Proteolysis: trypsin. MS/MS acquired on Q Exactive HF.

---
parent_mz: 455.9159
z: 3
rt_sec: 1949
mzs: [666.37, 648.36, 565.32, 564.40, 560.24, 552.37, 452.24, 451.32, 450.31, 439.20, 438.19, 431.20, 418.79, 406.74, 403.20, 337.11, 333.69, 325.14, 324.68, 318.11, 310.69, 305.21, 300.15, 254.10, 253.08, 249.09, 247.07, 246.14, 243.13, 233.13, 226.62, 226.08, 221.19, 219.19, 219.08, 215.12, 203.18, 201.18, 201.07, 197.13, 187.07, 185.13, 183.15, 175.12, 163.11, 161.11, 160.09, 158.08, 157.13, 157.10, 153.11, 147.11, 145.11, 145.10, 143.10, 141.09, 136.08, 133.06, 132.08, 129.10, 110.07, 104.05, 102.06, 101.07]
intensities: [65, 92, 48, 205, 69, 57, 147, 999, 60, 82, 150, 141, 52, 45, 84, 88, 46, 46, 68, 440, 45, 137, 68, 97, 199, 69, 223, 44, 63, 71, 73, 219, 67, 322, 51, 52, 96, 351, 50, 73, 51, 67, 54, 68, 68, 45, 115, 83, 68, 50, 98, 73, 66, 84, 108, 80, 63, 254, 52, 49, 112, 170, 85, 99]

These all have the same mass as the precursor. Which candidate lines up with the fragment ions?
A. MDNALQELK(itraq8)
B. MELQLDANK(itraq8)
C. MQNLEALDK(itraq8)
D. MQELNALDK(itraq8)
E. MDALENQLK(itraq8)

MDALENQLK(itraq8), option E. The counts of b and y ions that match are 3 for A, 1 for B, 1 for C, 1 for D and 6 for E.

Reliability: high
Marked peaks: Q immonium at 101.07, E immonium at 102.06, M immonium at 104.05, a2 at 219.08, b2 at 247.07, internal-DAL at 300.15, b3 at 318.11, a4 at 403.20, b4 at 431.20, y1 at 451.32, b5 at 560.24, y2 at 564.40